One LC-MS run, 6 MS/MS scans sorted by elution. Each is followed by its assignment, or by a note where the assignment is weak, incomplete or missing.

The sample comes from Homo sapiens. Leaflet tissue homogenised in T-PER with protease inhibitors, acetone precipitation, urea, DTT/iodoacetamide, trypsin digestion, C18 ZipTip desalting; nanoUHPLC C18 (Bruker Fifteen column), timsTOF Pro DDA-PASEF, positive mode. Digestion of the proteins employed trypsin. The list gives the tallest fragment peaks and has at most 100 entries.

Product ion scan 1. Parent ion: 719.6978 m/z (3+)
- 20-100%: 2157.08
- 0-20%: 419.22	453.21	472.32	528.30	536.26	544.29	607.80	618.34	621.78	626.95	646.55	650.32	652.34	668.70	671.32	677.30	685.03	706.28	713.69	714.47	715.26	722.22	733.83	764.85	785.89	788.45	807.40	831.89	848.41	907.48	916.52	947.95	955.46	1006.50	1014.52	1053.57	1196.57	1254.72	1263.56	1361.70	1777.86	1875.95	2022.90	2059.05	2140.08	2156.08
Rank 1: H[+15.9949]KVYAC[+57.0215]EVTHQGLSSPVTK
Confidence in the match: very low
Measured neutral mass: 2156.072 Da
Fragment annotation:
618.34,y6
788.45,y8
916.52,y9
1053.57,y10
807.40,y15++
1875.95,y17
544.29,b4
955.46,b17++
848.41,b15-H2O++
713.69,prec-H2O+++
2157.08,prec

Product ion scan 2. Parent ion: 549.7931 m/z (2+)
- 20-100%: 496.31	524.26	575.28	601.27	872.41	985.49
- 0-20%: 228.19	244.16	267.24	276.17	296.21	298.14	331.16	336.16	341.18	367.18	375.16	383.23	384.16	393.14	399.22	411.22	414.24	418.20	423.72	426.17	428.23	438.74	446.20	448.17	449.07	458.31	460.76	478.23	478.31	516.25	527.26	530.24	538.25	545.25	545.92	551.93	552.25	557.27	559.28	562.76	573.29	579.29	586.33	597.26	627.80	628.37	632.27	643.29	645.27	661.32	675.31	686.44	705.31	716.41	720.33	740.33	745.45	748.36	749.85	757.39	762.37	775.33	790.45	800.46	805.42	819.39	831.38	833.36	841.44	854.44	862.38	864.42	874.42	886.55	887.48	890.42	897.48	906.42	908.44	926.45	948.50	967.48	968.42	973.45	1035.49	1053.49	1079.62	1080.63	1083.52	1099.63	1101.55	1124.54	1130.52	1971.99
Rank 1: LLDS[-18.0106]LPSDTR
Confidence in the match: medium
Other possibilities: LLD[-18.0106]SLPSDTR [very low]
Measured neutral mass: 1097.572 Da
Fragment annotation, assuming the first:
276.17,y2
478.23,y4
575.28,y5
757.39,y7
872.41,y8
985.49,y9
411.22,b4
557.27,y5-H2O
967.48,y9-H2O
383.23,a4
298.14,int. LDS[-18.0106]

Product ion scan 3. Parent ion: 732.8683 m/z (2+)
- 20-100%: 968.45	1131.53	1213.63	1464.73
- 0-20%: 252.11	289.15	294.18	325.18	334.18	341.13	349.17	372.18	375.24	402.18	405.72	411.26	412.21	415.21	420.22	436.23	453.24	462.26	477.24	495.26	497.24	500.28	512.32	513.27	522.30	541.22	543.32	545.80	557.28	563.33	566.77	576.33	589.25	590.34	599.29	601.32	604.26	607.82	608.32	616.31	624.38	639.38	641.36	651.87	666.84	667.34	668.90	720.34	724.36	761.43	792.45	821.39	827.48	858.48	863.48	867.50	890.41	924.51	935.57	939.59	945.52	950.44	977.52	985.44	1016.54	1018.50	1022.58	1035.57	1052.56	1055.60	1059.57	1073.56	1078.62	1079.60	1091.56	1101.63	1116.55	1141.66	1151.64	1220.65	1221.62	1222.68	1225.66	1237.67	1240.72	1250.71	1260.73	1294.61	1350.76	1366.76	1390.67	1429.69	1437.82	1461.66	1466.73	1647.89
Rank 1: GGHPGNSPWTVSLR
Confidence in the match: medium
Measured neutral mass: 1463.722 Da
Fragment annotation:
375.24,y3
761.43,y6
858.48,y7
945.52,y8
1059.57,y9
1213.63,y11
252.11,b3
890.41,b9
666.84,y12-H2O++
667.34,y12-NH3++
1390.67,y13-NH3
589.25,b7-H2O
724.36,prec-NH3++
1464.73,prec

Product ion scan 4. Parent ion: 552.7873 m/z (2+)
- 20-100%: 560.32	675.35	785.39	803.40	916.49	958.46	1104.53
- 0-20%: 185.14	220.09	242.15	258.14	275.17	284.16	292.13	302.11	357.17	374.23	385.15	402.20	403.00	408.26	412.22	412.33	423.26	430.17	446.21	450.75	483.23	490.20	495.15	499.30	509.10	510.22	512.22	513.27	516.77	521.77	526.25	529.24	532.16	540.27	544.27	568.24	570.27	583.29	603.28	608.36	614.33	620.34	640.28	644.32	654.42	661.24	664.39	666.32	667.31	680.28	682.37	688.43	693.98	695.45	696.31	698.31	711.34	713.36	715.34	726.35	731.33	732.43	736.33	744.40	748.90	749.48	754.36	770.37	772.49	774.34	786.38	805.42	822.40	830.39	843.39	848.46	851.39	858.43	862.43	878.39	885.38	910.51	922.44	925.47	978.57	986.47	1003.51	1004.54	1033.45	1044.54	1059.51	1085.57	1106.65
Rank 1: TSIQDWVQK
Confidence in the match: high
Precursor error: -1.0 ppm
Backbone bonds with an ion: 8 of 8
Measured neutral mass: 1103.560 Da
Fragment annotation:
275.17,y2
374.23,y3
560.32,y4
675.35,y5
803.40,y6
916.49,y7
1003.51,y8
731.33,b6
830.39,b7
958.46,b8
258.14,y2-NH3
785.39,y6-H2O
786.38,y6-NH3
284.16,b3-H2O
412.22,b4-H2O
544.27,prec-NH3++
242.15,int. IQ
302.11,int. DW
529.24,int. QDWV

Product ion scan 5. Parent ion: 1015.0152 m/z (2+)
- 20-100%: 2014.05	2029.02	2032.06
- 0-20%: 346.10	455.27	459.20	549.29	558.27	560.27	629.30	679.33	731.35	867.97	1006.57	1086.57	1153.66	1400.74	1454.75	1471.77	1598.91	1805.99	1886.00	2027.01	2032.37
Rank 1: [+57.0215]-AC[+57.0215]GLVASNLNLKPGEC[+57.0215]LR
Confidence in the match: very low
Measured neutral mass: 2028.016 Da
Fragment annotation:
731.35,y6
1086.57,y9
1400.74,y12
1471.77,y13
459.20,b4
558.27,b5
629.30,b6
1454.75,y13-NH3
2029.02,prec

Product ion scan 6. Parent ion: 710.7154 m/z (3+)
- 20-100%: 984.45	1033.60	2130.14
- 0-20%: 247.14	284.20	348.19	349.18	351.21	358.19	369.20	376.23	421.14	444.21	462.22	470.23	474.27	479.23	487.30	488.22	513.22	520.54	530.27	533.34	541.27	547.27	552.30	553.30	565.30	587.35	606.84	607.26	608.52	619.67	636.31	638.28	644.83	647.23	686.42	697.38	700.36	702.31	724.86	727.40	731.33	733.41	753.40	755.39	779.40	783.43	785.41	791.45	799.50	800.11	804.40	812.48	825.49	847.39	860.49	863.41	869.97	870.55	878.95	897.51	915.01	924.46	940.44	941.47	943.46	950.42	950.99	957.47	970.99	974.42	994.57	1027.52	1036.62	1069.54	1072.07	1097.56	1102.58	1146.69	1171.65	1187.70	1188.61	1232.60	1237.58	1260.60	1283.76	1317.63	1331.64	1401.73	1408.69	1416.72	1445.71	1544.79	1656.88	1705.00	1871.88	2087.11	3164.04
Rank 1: [+43.0058]-DDFKGLQHLYALVLVNNK
Confidence in the match: fairly high
Precursor error: -1.2 ppm
Backbone bonds with an ion: 10 of 17
Measured neutral mass: 2129.124 Da
Fragment annotation:
474.27,y4
587.35,y5
686.42,y6
799.50,y7
870.55,y8
1033.60,y9
1146.69,y10
1283.76,y11
791.45,y14++
421.14,b3
847.39,b7
984.45,b8
1260.60,b10
1331.64,b11
1656.88,b14
702.31,b6-NH3
869.97,b15-NH3++
2130.14,prec
284.20,int. ALV
348.19,int. LYA